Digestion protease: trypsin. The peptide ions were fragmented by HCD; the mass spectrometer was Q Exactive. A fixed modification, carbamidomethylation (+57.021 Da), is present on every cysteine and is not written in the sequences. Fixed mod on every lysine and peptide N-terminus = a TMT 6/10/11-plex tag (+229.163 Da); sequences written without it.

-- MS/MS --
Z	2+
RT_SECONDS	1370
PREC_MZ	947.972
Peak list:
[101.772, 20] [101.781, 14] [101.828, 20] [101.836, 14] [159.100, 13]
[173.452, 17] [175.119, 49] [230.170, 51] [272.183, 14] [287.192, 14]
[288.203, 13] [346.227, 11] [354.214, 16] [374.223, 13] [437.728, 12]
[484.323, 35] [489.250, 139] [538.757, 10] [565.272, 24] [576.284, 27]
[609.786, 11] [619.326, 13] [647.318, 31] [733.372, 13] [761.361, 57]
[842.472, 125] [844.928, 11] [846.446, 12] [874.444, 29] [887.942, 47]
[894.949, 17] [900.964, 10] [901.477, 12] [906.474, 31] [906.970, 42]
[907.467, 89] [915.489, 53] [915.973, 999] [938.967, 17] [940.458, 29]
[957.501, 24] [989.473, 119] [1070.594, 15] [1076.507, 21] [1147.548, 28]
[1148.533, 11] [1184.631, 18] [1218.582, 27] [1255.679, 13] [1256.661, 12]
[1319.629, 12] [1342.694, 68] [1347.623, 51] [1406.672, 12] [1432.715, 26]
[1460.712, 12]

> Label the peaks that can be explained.
y1 175.119; whole tag 230.170; b1 287.192; y2 288.203; a2 346.227; b2 374.223; y4-CH4SO 484.323; b3 489.250; b4 576.284; a5 619.326; b5 647.318; a6 733.372; b6 761.361; y8-CH4SO 842.472; a7 846.446; b7 874.444; y8 906.474; parent-CH4SO++ 915.973; parent-H2O++ 938.967; y9-CH4SO 957.501; b8 989.473; b9 1076.507; b10 1147.548; y11-CH4SO 1184.631; b11 1218.582; a12 1319.629; y13-CH4SO 1342.694; b12 1347.623; a13 1432.715; b13 1460.712

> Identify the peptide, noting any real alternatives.
GSDSANLDSAAEIM[Oxidation]IR, probability 99%

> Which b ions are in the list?
b1, b2, b3, b4, b5, b6, b7, b8, b9, b10, b11, b12 and b13.

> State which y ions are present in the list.
y1, y2 and y8.

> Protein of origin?
Ferredoxin-dependent glutamate synthase 1, chloroplastic/mitochondrial (GLU1, Q9ZNZ7), residues 377 to 392; number of other genes with the same peptide: 2.